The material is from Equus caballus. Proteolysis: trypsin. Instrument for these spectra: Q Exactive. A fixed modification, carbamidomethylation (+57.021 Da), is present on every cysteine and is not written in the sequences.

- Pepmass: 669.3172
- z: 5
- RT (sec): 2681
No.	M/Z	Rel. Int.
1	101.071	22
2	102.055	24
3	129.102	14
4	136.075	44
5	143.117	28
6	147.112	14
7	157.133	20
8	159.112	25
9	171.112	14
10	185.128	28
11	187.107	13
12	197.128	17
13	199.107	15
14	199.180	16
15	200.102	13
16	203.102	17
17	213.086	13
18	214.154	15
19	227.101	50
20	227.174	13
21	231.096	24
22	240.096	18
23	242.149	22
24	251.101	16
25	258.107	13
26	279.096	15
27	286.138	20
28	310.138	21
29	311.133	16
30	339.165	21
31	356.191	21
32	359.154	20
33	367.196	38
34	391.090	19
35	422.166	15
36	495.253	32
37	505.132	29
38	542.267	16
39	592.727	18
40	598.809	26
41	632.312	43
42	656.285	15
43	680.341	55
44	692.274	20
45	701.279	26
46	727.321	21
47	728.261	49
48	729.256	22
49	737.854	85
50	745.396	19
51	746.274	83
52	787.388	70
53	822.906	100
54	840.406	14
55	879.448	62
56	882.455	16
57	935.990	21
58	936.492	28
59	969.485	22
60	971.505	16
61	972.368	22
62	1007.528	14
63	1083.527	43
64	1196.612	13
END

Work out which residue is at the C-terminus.
K, lysine.

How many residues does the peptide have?
Length: 29 residues.

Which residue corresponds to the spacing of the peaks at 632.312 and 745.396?
The residue mass of leucine or isoleucine (L/I) is 113.084, which matches the gap of 113.084.

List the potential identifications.
QLNCDDPETEQAALLAVDYINSHIHQGYK
Reliability: very strong

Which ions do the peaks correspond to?
a1 at 101.071; immonium E at 102.055; y1-H2O at 129.102; immonium Y at 136.075; int. AV-CO at 143.117; y1 at 147.112; int. AL-CO at 157.133; int. AV at 171.112; int. AL at 185.128; int. PE-CO at 199.107; int. LL-CO at 199.180; int. QA at 200.102; int. ET-CO at 203.102; int. DP at 213.086; a2 at 214.154; int. PE at 227.101; int. LL at 227.174; int. ET at 231.096; int. EQ-H2O at 240.096; b2 at 242.149; int. DY-CO at 251.101; int. EQ at 258.107; int. DY at 279.096; int. AVD at 286.138; b3-NH3 at 339.165; b3 at 356.191; int. TEQ at 359.154; y3 at 367.196; int. CDD at 391.090; y4 at 495.253; int. NCDD at 505.132; y9++ at 542.267; y10++ at 598.809; y5 at 632.312; int. PETEQA at 656.285; y11++ at 680.341; b6-H2O at 728.261; y12++ at 737.854; y6 at 745.396; b6 at 746.274; y13++ at 787.388; y14++ at 822.906; y15++ at 879.448; y7 at 882.455; y16++ at 935.990; y16++ 13C at 936.492; y8 at 969.485; y17++ at 971.505; b8 at 972.368; y9 at 1083.527; y10 at 1196.612

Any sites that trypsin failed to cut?
It has none.

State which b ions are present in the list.
b2, b3, b6 and b8.